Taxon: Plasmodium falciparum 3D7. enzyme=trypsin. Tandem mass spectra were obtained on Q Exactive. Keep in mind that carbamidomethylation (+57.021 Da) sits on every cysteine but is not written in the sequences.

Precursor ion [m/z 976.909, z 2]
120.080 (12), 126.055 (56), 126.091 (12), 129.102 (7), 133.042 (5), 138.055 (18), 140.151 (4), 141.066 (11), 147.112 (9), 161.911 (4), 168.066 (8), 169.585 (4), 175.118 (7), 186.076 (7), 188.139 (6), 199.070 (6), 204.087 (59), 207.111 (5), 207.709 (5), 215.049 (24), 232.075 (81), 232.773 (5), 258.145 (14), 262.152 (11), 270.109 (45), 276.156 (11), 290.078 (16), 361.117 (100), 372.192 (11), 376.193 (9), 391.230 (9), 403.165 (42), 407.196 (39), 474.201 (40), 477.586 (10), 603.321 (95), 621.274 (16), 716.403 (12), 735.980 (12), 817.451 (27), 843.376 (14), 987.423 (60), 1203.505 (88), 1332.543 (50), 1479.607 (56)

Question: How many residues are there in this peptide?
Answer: 16 residues in total.

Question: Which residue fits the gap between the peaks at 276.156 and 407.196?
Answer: The observed gap, 131.040, agrees with the residue mass of methionine (M), 131.040.

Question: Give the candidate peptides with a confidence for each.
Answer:
#1 ACELFESEGSCYLMEK (near certain, 99%)

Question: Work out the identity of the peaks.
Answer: 120.080: immonium F, 129.102: y1-H2O, 133.042: immonium C(cam), 147.112: y1, 232.075: b2, 258.145: y2-H2O, 276.156: y2, 290.078: int. CE, 361.117: b3, 403.165: int. CEL, 407.196: y3, 474.201: b4, 621.274: b5, 843.376: y6, 987.423: y8, 1203.505: y10, 1332.543: y11, 1479.607: y12